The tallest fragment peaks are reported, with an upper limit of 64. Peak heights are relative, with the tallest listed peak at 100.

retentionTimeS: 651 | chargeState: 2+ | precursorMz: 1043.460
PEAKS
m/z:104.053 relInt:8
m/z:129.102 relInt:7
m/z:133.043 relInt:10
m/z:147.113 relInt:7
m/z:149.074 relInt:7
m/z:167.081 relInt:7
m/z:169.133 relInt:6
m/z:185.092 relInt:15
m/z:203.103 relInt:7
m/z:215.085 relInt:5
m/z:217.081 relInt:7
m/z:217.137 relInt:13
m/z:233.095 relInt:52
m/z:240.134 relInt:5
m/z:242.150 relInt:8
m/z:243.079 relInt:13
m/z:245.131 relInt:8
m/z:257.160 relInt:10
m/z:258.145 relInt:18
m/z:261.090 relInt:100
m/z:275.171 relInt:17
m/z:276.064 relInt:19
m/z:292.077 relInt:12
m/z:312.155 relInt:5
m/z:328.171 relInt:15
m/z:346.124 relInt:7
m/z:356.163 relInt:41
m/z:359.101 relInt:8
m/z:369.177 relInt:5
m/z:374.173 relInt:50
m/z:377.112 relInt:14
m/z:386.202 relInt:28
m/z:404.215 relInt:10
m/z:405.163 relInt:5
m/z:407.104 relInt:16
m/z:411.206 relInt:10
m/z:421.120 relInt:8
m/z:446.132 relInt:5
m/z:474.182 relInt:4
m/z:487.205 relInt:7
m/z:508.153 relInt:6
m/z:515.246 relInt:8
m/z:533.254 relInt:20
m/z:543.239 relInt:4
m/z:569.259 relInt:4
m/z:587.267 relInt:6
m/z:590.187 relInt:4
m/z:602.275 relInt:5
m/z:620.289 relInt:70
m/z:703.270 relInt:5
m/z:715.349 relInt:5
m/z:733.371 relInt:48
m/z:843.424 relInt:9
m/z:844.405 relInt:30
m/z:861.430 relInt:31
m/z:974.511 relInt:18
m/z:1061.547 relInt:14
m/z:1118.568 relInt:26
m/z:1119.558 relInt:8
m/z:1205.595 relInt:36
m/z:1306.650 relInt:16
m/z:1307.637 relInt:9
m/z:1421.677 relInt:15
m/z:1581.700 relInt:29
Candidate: EMLMC[Carbamidomethyl]DTSGSIQLSEEQK 0.99
Theoretical neutral mass: 2084.9064 Da; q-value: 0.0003; Residues the ladder does not order: E1-M2
Peak labels: b2 at 261.090, y5 at 620.289, a2 at 233.095, b3 at 374.173, y6 at 733.371, b3-H2O at 356.163, y11 at 1205.595, y7 at 861.430, y7-NH3 at 844.405, y14 at 1581.700, y3-H2O at 386.202, y10 at 1118.568, y4 at 533.254, int C[Carbamidomethyl]D at 276.064, y2-NH3 at 258.145, y8 at 974.511, y2 at 275.171, int MC[Carbamidomethyl]D at 407.104, y12 at 1306.650, y13 at 1421.677, int C[Carbamidomethyl]DT at 377.112, y9 at 1061.547, b2-H2O at 243.079, int ML-CO at 217.137, int MC[Carbamidomethyl] at 292.077, immonium C(cam) at 133.043, y2-H2O at 257.160, y3 at 404.215, y7-H2O at 843.424, immonium M at 104.053, int C[Carbamidomethyl]DT-H2O at 359.101, int IQ at 242.150, y4-H2O at 515.246, int ML at 245.131, int SEE at 346.124, y1-H2O at 129.102, b4-H2O at 487.205, y1 at 147.113, int DT at 217.081, int MC[Carbamidomethyl]DT at 508.153, y5-H2O at 602.275, int LMC[Carbamidomethyl] at 405.163, int SEEQ at 474.182

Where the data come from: The protein sample was treated with trypsin for digestion. Data acquired on Orbitrap Fusion Lumos.